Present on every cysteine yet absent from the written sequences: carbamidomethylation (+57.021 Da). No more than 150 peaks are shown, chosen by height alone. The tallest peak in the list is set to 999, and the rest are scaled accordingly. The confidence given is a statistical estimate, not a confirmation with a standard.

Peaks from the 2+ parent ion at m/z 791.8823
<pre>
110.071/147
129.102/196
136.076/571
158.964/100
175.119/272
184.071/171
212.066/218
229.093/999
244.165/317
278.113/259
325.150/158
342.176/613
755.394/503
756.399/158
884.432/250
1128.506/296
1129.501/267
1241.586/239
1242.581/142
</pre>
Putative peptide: NNLLEDEPFAQHR
Est. probability: 99%
Calculated monoisotopic mass: 1581.7536 Da | Precursor error: -2.2 ppm | Share of listed intensity explained: 73% | Observed mass: 1581.750 Da
Peak annotations: 175.119 y1 +R, 755.394 y6, 884.432 y7 +E, 1128.506 y9 +ED, 1241.586 y10 +L, 229.093 b2 +NN, 342.176 b3 +L, 212.066 b2-NH3, 325.150 b3-NH3, 110.071 Imm-H, 756.399 y6 isotope, 1129.501 y9 isotope, 1242.581 y10 isotope

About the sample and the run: The sample was taken from Rattus norvegicus. The sample: method: nanoLC-MS/MS, data-dependent acquisition, label-free. Proteins were cut into peptides with trypsin.